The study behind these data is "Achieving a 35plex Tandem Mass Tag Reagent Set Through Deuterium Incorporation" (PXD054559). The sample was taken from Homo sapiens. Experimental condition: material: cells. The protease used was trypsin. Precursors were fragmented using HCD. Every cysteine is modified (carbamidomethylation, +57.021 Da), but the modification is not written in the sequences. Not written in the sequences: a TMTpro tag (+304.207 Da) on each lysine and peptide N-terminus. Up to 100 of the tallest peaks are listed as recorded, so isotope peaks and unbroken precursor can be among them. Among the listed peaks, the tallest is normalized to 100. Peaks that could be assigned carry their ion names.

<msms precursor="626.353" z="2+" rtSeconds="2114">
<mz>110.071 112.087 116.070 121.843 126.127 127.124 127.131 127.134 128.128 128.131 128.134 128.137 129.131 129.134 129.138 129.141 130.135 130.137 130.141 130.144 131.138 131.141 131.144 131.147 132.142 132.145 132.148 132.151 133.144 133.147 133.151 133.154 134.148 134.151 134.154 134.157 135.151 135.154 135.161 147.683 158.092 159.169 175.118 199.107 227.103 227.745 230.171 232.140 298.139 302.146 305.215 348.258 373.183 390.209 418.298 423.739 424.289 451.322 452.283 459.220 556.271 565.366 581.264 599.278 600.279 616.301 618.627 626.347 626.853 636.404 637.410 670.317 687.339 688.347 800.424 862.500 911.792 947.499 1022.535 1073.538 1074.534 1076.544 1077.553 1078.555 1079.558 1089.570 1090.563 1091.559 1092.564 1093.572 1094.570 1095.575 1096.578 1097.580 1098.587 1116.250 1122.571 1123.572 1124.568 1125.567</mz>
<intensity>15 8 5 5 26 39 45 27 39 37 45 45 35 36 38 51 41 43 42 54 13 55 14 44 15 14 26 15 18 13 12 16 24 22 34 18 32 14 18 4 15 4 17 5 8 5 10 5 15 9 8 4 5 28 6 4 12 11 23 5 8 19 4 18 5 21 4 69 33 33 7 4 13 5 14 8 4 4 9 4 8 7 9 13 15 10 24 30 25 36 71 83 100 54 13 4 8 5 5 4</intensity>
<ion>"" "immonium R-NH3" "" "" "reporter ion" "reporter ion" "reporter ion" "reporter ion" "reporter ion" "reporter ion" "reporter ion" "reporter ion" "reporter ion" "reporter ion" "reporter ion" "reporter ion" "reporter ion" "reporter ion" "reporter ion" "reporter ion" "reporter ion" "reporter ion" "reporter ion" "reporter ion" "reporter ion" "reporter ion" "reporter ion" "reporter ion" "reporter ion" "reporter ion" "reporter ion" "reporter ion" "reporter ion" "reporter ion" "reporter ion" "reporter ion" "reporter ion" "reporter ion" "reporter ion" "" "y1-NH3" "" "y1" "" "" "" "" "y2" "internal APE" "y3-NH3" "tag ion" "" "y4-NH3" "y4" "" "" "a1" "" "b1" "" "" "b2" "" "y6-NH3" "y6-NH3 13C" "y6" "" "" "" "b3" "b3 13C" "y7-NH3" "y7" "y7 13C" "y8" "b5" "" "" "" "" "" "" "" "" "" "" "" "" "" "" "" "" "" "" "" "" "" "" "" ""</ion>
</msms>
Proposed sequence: FLAPEASGR
Estimated probability: 0.99
Close rivals: none found
Formula: C50[13C]7H91N13[15N]2O16; Share of listed intensity explained: 64%; Bond coverage: 6 of 8; Organism: Homo sapiens; Observed mass: 1250.691 Da